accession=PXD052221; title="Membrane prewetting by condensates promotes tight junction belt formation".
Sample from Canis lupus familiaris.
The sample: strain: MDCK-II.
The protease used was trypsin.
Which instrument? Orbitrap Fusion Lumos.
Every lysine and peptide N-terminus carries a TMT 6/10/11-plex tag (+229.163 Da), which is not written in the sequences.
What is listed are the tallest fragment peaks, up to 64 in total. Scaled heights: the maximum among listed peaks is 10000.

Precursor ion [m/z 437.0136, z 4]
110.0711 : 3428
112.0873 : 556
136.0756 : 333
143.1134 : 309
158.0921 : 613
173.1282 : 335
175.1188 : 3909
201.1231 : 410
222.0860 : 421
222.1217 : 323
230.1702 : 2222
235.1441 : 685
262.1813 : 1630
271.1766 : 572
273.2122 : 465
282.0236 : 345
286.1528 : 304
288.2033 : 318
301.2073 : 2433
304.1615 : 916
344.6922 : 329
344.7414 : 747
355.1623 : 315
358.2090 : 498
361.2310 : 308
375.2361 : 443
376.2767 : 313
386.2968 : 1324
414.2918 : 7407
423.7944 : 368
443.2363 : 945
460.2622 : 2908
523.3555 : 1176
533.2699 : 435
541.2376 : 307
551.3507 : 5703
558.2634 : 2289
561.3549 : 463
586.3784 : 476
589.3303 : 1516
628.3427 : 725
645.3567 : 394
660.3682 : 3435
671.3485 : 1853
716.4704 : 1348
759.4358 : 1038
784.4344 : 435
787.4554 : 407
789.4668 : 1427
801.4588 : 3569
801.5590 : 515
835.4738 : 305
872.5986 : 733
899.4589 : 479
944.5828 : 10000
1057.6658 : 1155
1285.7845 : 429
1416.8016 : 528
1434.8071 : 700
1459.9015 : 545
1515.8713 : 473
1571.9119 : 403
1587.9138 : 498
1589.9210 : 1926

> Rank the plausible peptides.
EKLDILDRER
Chance of being right: 0.99

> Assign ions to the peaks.
112.0873 (imm(R-NH3)) | 158.0921 (y1-NH3) | 175.1188 (y1) | 222.1217 (y3-NH3++) | 230.1702 (intact tag) | 286.1528 (y2-H2O) | 304.1615 (y2) | 344.6922 (y5++) | 443.2363 (y3-NH3) | 460.2622 (y3) | 558.2634 (y4-NH3) | 586.3784 (int. KLD) | 671.3485 (y5-NH3) | 716.4704 (b2) | 784.4344 (y6-NH3) | 801.4588 (y6) | 801.5590 (a3) | 899.4589 (y7-NH3) | 944.5828 (b4) | 1057.6658 (b5) | 1285.7845 (b7)

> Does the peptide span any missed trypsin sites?
2, C-terminal to K2 and R8.

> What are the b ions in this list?
b2, b4, b5 and b7.